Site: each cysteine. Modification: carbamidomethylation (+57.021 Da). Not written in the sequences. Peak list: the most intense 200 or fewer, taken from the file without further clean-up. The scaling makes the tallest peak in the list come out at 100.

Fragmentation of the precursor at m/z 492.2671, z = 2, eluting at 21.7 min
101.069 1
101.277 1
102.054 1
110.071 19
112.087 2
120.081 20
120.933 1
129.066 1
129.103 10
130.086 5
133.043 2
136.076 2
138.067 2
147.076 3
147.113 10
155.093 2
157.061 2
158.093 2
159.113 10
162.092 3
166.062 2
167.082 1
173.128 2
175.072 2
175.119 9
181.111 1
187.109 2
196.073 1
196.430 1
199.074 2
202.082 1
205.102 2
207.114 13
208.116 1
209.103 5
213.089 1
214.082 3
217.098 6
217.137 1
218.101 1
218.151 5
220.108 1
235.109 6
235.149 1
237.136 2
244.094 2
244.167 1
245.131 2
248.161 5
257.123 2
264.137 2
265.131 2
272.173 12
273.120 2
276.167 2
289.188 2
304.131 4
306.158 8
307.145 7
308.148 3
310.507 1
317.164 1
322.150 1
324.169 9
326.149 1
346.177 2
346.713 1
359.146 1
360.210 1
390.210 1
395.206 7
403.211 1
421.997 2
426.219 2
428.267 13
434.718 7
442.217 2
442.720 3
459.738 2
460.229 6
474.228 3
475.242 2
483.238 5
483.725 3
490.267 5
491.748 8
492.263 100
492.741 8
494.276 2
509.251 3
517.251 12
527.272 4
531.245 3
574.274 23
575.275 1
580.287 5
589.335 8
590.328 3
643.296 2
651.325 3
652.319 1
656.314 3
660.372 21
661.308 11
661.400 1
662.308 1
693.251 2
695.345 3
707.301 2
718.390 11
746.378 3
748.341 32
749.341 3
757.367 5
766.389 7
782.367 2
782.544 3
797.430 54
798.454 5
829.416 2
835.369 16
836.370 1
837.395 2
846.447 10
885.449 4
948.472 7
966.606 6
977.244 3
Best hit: SVHAVSNAAK
How sure: 99%
Chemical formula: C41H70N14O14 | Precursor error: +0.1 ppm | Explained intensity: 27% | Order not shown by the fragments: S1-V2, S6-N7
Ions assigned: 110.07 (immonium H) | 129.10 (y1-H2O) | 130.09 (y1-NH3) | 147.11 (y1) | 159.11 (a2) | 187.11 (b2) | 218.15 (y2) | 273.12 (SNA internal) | 289.19 (y3) | 306.16 (b3-H2O) | 324.17 (b3) | 390.21 (y8-H2O++) | 395.21 (b4) | 490.27 (y5) | 494.28 (b5) | 589.34 (y6) | 660.37 (y7) | 695.35 (b7) | 766.39 (b8) | 797.43 (y8)

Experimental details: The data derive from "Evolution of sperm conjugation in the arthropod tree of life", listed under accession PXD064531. Sample details: organism: Cuerna striata; material: spermatostyles (pooled from several males); extract: SDS-PAGE gel slice, in-gel tryptic digest; fraction: gel slice 2. The digest was prepared with trypsin. The instrument in this experiment was Orbitrap Fusion Lumos.